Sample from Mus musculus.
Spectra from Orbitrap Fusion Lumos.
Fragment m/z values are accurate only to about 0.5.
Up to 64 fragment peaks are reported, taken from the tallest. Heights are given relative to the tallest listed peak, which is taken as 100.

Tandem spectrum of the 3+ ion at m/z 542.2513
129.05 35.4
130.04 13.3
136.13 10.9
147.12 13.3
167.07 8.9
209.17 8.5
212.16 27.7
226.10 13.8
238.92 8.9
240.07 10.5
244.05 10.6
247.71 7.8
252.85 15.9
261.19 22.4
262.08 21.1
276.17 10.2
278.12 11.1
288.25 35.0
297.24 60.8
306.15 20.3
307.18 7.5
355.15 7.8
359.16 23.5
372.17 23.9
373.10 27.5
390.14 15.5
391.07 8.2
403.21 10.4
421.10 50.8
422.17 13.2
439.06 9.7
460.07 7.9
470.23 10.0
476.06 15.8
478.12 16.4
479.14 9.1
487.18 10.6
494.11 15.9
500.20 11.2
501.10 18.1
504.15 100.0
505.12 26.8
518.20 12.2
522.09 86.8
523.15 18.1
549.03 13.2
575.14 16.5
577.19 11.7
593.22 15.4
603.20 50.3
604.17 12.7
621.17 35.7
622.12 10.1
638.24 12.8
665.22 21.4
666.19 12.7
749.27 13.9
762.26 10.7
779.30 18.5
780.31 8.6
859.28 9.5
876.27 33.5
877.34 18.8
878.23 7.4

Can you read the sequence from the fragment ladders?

The precursor ion at m/z 542.2513 carries charge 3+, so its neutral mass is 1623.732 Da.

The y-ion series, read from the C-terminus, with a start of 19.018 (water plus a proton):
y1 147.12: +128.10 = K/Q
y2 262.08: +114.96 = D
y3 390.14: +128.06 = K/Q
y4 518.20: +128.06 = K/Q
y5 665.22: +147.02 = F
y6 779.30: +114.08 = N
y7 876.27: +96.97 = P
How far from the last y ion to MH+? 748.47 = unidentified residues

The b-ion series, read from the N-terminus, with a start of 1.007 (one proton):
b(n) 421.10: +420.09 = unidentified residues
b(n) 522.09: +100.99 = T
b(n) 621.17: +99.08 = V
b(n) 749.27: +128.10 = K/Q

Partial sequence: <gap 420.09>TV(K/Q)PNF(K/Q)(K/Q)D(K/Q).

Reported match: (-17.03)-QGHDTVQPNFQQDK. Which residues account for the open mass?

- (-17.03)-QGHD: calculated 420.139, observed 420.09
Total: 1623.728 Da calculated, 1623.732 Da from the precursor.

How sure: 0.99
Peak labels: 129.05 y1-H2O; 147.12 y1; 244.05 y2-H2O; 262.08 y2; 278.12 a3; 373.10 y3-NH3; 390.14 y3; 421.10 b4; 422.17 b4 isotope; 500.20 y4-H2O; 504.15 b5-H2O; 518.20 y4; 522.09 b5; 523.15 b5 isotope; 593.22 a6; 603.20 y10 2+ or b6-H2O; 621.17 b6; 622.12 b6 isotope; 665.22 y5; 749.27 b7; 762.26 y6-NH3; 779.30 y6; 780.31 y6 isotope; 876.27 y7; 877.34 y7 isotope